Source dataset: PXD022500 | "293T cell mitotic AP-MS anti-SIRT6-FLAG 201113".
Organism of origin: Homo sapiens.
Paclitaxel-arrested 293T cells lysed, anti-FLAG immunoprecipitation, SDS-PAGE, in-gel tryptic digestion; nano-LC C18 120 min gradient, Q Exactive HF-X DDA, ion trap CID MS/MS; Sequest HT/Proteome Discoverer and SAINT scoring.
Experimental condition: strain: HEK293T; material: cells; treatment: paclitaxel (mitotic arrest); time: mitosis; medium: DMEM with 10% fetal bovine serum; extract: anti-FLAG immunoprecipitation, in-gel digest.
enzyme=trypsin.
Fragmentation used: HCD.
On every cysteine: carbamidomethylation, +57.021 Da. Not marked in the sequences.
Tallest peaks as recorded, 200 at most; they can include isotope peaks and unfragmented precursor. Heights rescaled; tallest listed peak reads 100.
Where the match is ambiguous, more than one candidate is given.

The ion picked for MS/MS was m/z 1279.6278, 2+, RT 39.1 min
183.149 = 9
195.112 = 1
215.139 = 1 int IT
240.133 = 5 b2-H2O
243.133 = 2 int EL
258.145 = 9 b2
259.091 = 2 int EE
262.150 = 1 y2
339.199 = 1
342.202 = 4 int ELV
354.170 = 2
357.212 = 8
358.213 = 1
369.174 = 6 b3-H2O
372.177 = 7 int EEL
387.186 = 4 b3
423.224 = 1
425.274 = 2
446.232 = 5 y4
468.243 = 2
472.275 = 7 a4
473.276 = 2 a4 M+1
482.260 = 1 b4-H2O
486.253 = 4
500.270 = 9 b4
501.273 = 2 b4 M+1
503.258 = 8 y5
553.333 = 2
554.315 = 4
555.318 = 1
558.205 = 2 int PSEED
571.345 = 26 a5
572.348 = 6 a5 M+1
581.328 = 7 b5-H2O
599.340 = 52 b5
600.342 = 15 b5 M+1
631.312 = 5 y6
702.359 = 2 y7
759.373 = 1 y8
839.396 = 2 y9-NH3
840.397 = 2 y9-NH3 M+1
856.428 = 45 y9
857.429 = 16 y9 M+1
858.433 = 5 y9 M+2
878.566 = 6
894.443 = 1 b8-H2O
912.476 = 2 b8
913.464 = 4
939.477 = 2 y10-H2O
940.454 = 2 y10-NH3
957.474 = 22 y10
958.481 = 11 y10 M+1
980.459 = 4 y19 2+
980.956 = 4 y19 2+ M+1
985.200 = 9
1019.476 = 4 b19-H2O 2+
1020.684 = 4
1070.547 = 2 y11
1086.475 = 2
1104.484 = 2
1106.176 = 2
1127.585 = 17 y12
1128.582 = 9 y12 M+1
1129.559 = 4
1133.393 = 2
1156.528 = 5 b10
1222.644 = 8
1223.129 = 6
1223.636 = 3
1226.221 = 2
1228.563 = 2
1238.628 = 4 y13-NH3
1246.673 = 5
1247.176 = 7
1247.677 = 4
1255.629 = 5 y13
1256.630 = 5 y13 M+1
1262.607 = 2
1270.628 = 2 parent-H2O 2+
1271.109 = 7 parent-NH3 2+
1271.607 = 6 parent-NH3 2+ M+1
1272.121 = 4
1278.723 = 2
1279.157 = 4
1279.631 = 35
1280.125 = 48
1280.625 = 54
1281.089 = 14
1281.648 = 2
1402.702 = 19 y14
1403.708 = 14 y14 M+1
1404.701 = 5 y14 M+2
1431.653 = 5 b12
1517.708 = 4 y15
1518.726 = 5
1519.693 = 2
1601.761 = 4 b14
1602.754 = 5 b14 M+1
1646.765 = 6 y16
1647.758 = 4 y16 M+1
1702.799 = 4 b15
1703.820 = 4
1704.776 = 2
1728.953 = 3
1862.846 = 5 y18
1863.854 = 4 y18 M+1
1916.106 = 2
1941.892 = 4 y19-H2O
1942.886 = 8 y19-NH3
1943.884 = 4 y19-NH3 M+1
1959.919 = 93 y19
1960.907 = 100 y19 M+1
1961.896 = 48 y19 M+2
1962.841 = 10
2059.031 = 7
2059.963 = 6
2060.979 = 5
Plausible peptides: {"KEELVPSEEDFQGITPGAQGPSSR": 0.99}
Elemental formula: C109H172N30O41
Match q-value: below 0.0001
Protein match: E3 ubiquitin-protein ligase BRE1B (RNF40, O75150)
Location: 579-602
Protein's organism: Homo sapiens